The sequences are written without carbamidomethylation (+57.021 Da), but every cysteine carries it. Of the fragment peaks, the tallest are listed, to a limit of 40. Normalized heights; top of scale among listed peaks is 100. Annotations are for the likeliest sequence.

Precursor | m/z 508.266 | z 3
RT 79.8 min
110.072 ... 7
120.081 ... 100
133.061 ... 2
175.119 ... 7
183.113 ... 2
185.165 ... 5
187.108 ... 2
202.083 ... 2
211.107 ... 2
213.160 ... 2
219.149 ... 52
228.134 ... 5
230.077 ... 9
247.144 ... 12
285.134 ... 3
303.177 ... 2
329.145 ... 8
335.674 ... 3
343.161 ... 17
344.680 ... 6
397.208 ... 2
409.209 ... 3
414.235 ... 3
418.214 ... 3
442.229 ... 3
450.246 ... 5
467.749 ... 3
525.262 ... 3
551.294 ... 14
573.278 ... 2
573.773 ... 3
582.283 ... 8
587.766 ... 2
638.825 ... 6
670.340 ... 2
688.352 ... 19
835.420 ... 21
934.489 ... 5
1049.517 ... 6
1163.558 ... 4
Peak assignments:
175.119	y1 +R
303.177	y2 +Q
450.246	y3 +F
551.294	y4 +T
688.352	y5 +H
344.680	y5^2
418.214	y6^2 +F
934.489	y7 +V
467.749	y7^2
1049.517	y8 +D
525.262	y8^2
1163.558	y9 +N
582.283	y9^2
638.825	y10^2 +I
247.144	b2 +FV
670.340	y5-18
335.674	y5-18^2
409.209	y6-18^2
573.278	y9-18^2
573.773	y9-17^2
219.149	a2
185.165	internal VI-28
202.083	internal ND-28
213.160	internal VI
228.134	internal IN
230.077	internal ND
285.134	internal FH
329.145	internal NDV
343.161	internal IND
442.229	internal VIND
110.072	imm(H)
120.081	imm(F)
Interpretation: FVINDVFHTFQR - 0.99
Elemental formula: C72H103N19O18; Calculated mass: 1521.7728 Da; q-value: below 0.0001; Taxon: Myxococcus xanthus; Measured neutral mass: 1521.776 Da; Order taken from the database: F1-V2

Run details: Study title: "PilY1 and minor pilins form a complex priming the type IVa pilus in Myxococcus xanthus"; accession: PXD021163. Organism of origin: Myxococcus xanthus DK 1622. Sample details: strain: DK1622 derivative. Digestion enzyme: trypsin. MS/MS acquired on Q Exactive.